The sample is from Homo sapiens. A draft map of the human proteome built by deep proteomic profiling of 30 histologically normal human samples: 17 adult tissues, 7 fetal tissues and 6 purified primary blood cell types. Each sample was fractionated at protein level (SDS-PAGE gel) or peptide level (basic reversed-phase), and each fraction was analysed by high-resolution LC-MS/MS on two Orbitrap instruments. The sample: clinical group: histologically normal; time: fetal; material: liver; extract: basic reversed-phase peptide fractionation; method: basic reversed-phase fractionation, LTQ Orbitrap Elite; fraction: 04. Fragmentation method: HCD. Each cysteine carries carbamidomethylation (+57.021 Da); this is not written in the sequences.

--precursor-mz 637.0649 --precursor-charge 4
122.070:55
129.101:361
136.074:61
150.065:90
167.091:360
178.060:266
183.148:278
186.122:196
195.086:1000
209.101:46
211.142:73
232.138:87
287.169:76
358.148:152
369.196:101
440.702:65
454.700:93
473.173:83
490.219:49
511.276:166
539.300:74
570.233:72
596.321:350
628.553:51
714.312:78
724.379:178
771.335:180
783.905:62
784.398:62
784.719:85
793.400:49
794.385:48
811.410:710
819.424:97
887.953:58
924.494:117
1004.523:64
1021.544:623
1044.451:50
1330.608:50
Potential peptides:
- GHYDINAHACVTGKPISQGGIHGR, 0.99
Modified residues: only the fixed ones | Mass error: -3.9 ppm | Matched intensity: 82% | Measured neutral mass: 2544.230 Da | Stretches of unproven order: G1-H2, I5-A7, V11-K14, G20-I21, G23-R24
Peaks accounted for: 195.086 b2; 811.410 y8; 1021.544 y10; 167.091 a2; 596.321 y6; 183.148 internal PI-CO; 186.122 internal GK; 771.335 b7; 724.379 y7; 511.276 y10 2+; 358.148 b3; 924.494 y9; 369.196 y3; 819.424 y16 2+; 454.700 b8 2+; 232.138 y2; 473.173 b4; 287.169 internal TGK; 539.300 y5; 211.142 internal PI; 570.233 b10 2+; 1004.523 y10-NH3; 783.905 y15 2+; 136.074 imm Y; 887.953 y17 2+; 793.400 y8-H2O; 490.219 b9 2+; 794.385 y8-NH3; 209.101 internal AH